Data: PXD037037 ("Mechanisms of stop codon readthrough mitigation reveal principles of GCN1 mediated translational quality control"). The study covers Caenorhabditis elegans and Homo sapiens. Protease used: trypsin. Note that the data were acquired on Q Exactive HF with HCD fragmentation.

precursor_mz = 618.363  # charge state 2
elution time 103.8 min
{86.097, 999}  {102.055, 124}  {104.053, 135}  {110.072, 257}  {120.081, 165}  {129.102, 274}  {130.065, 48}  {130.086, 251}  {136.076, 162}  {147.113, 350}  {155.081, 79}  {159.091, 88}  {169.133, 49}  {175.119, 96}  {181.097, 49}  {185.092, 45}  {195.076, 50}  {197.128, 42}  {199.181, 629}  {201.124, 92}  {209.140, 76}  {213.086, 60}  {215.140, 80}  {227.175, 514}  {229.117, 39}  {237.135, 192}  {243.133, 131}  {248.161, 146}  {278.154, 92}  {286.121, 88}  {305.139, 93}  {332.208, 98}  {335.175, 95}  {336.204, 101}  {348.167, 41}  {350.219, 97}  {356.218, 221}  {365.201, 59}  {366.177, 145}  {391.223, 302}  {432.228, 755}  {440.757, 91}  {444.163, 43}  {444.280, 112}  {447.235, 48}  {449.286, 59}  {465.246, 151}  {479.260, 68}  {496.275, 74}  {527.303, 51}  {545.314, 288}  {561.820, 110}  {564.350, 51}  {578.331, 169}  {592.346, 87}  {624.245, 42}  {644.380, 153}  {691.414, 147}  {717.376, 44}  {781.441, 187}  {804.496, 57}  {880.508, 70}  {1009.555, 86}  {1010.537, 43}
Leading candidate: ILEVHVLPGMK
Confidence: confident, 99%
Modifications: none
Chemical formula: C57H98N14O14S
Calculated monoisotopic mass: 1234.7108 Da
Explained intensity: 81%
Cleavages seen: 10 of 10
Protein's organism: Caenorhabditis elegans
Precursor neutral mass: 1234.711 Da
Peak assignments: {"147.113": "y1", "278.154": "y2", "335.175": "y3", "432.228": "y4", "545.314": "y5", "644.380": "y6", "781.441": "y7", "391.223": "y7++", "880.508": "y8", "440.757": "y8++", "1009.555": "y9", "561.820": "y10++", "227.175": "b2", "356.218": "b3", "592.346": "b5", "691.414": "b6", "804.496": "b7", "129.102": "y1-H2O", "130.086": "y1-NH3", "496.275": "y9-H2O++", "199.181": "a2", "564.350": "a5", "155.081": "PG internal", "201.124": "EV-CO internal", "209.140": "VH-CO internal", "215.140": "LE-CO internal", "229.117": "EV internal", "237.135": "VH internal", "243.133": "LE internal", "286.121": "PGM internal", "336.204": "VHV internal", "348.167": "EVH-H2O internal", "350.219": "HVL internal", "366.177": "EVH internal", "449.286": "VHVL internal", "465.246": "EVHV internal", "479.260": "LEVH internal", "86.097": "imm(L/I)", "102.055": "imm(E)", "104.053": "imm(M)", "110.072": "imm(H)"}